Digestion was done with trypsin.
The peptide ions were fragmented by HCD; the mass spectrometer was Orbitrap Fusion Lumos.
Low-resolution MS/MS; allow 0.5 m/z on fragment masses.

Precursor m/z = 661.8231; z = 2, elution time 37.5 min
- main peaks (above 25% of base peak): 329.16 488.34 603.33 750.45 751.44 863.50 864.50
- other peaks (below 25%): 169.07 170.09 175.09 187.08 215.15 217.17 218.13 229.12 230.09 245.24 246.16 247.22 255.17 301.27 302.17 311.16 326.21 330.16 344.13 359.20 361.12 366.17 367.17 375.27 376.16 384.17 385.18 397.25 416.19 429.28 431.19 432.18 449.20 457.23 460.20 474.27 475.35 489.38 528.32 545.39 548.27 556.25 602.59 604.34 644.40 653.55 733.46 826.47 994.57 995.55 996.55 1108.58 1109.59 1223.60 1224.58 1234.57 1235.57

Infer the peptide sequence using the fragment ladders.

A neutral mass of 1321.632 Da follows from the precursor at m/z 661.8231 with charge 2+.

y ions read from the C-terminal end; the starting point is water plus a proton (19.018):
y1 175.09: +156.07 = R
y2 246.16: +71.07 = A
y3 375.27: +129.11 = E
y4 488.34: +113.07 = L/I
y5 603.33: +114.99 = D
y6 750.45: +147.12 = F
y7 863.50: +113.05 = L/I
y8 994.57: +131.07 = M
y9 1108.58: +114.01 = N
y10 1223.60: +115.02 = D
Difference between MH+ and the last y ion: 99.04 = V

b ions: N-terminus first, starting mass one proton (1.007):
b2 215.15: +214.14 = a gap that may be D + V, or L/I + T (this step gives no order)
b3 329.16: +114.01 = N
b4 460.20: +131.04 = M

Matched to VDNMLFDIEAR, 1321.634 Da calc. The steps do not tell L from I, so the letters chosen there are not shown by the ladders.

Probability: 99%
Fragment annotation: 750.45 y6 | 863.50 y7 | 329.16 b3 | 603.33 y5 | 751.44 y6 isotope | 864.50 y7 isotope | 488.34 y4 | 994.57 y8 | 246.16 y2 | 1108.58 y9 | 1223.60 y10 | 1224.58 y10 isotope | 215.15 b2 | 460.20 b4 | 1109.59 y9 isotope | 604.34 y5 isotope | 995.55 y8 isotope | 489.38 y4 isotope | 375.27 y3 | 187.08 a2 | 175.09 y1 | 302.17 y5++ | 432.18 a4 | 229.12 y2-NH3 | 301.27 a3 | 556.25 b5-NH3 | 733.46 y6-NH3 | 311.16 b3-H2O